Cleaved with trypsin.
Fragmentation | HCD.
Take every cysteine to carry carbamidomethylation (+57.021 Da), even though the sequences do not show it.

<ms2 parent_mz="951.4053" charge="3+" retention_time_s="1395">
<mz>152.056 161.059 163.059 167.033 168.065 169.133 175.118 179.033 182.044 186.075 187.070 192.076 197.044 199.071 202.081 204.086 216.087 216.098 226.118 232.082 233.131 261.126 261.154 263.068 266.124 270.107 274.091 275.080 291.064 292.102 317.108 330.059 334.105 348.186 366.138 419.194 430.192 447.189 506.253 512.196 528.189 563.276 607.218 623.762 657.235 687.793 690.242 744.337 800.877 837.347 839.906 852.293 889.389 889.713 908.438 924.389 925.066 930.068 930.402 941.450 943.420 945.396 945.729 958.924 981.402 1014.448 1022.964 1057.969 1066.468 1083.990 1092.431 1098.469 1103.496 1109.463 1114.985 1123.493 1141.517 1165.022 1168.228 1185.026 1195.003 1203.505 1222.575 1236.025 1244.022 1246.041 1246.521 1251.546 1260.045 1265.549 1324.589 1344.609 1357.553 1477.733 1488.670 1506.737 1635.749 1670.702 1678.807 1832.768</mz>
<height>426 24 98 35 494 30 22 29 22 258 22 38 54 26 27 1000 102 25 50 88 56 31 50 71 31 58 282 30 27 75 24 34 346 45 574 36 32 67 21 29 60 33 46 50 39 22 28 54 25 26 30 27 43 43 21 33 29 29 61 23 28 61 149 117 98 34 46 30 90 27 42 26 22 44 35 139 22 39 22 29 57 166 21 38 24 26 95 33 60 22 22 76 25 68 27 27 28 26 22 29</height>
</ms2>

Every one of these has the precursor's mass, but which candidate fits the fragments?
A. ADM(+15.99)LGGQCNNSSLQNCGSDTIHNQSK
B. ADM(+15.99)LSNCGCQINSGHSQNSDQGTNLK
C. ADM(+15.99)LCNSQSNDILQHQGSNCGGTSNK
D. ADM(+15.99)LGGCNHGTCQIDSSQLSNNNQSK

ADM(+15.99)LCNSQSNDILQHQGSNCGGTSNK, labeled C.

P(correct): 0.99
Fragment ions: 187.070 = b2, 216.098 = int(GGT), 261.154 = y2, 270.107 = b3-CH4SO, 275.080 = int(CGG), 317.108 = int(SND), 334.105 = b3, 348.186 = y3, 419.194 = a4, 430.192 = int(SNDI), 447.189 = b4, 506.253 = y5, 563.276 = y6, 607.218 = b5, 623.762 = y12^2, 687.793 = y13^2, 744.337 = y14^2, 800.877 = y15^2, 837.347 = y8, 924.389 = y9, 930.068 = prec-CH4SO^3, 930.402 = prec-CH4SO^3 isotope, 945.396 = prec-H2O^3, 945.729 = prec-NH3^3, 958.924 = y18^2, 981.402 = y10, 1014.448 = y19-NH3^2, 1022.964 = y19^2, 1066.468 = y20^2, 1092.431 = y11-NH3, 1109.463 = y11, 1114.985 = y21-NH3^2, 1123.493 = y21^2, 1195.003 = y22-NH3^2, 1203.505 = y22^2, 1246.521 = y12, 1251.546 = y23-NH3^2, 1260.045 = y23^2, 1357.553 = y13-NH3